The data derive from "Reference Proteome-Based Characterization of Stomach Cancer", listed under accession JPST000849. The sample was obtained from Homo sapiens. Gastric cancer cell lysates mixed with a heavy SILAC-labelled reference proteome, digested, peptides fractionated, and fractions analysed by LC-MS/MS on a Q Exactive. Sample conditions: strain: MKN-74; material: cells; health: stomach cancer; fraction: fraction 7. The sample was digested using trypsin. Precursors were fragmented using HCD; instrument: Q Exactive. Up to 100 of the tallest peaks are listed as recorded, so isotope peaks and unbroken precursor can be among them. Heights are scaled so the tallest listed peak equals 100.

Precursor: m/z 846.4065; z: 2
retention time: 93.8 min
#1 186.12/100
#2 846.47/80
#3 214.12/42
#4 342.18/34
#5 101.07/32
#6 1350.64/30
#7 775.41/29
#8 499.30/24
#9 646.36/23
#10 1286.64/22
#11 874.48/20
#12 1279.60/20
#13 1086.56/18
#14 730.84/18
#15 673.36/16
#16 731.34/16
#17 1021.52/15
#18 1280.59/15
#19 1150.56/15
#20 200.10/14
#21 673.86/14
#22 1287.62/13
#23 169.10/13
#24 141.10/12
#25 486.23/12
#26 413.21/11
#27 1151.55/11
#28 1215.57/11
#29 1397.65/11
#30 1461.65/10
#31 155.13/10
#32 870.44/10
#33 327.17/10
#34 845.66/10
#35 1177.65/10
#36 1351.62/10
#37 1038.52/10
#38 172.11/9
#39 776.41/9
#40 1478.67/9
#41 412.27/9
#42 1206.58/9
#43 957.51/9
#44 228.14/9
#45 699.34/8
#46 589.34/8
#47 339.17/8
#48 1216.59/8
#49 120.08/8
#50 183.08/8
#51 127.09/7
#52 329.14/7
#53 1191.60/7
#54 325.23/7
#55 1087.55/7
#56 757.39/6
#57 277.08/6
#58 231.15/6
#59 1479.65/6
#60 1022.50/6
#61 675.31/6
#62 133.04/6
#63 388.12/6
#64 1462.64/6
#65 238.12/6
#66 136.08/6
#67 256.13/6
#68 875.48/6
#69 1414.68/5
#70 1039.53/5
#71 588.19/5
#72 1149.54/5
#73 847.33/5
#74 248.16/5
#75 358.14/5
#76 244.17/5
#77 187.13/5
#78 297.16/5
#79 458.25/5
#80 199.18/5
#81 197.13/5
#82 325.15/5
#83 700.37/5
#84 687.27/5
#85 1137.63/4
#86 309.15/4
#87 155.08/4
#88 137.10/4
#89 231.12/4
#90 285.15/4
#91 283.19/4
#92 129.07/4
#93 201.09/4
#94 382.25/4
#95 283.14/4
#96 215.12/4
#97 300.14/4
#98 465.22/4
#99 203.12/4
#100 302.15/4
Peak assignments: 155.13 -> y1 | 325.23 -> y3 | 412.27 -> y4 | 499.30 -> y5 | 646.36 -> y6 | 775.41 -> y7 | 874.48 -> y8 | 1021.52 -> y9 | 1150.56 -> y10 | 1279.60 -> y11 | 1350.64 -> y12 | 214.12 -> b2 | 342.18 -> b3 | 413.21 -> b4 | 757.39 -> y7-18 | 957.51 -> y9-64 | 1086.56 -> y10-64 | 1286.64 -> y12-64 | 730.84 -> y13-18^2+ | 325.15 -> b3-17 | 186.12 -> a2 | 172.11 -> internal-QA-28 | 183.08 -> internal-AE-18 | 200.10 -> internal-QA | 201.09 -> internal-AE | 228.14 -> internal-VQ | 277.08 -> internal-EM[Oxidation] | 329.14 -> internal-QAE | 101.07 -> imm(Q) | 120.08 -> imm(F) | 187.13 -> a2 isotope | 215.12 -> b2 isotope | 731.34 -> y13-18^2+ isotope | 776.41 -> y7 isotope
Match: NVQAEEM[Oxidation]VEFSSGLK[Label:13C(6)15N(2)] [0.99]
Modified residues: oxidation on M7 and a heavy SILAC label on K15
Precursor error: +1.2 ppm
Species: Homo sapiens
Precursor neutral mass: 1690.798 Da
Residues the ladder does not order: N1-V2, G13-L14